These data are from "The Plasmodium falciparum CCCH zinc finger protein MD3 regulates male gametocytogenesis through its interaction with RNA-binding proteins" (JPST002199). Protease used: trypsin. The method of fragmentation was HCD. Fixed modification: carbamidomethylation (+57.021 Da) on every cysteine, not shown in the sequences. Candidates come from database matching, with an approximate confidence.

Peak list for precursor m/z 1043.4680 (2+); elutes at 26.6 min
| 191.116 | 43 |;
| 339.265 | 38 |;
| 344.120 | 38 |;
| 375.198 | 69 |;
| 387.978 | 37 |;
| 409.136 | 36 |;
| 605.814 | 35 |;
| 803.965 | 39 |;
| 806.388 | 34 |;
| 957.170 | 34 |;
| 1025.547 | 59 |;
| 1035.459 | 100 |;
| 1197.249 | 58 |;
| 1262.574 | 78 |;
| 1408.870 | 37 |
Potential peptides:
#1 AFYNNDVNIDNM[Oxidation]GNINNK | low
Observed mass: 2084.921 Da
Ion assignments:
mz,ion
191.116,a2
344.120,int NND
375.198,y3
806.388,y7
1035.459,y9
1262.574,y11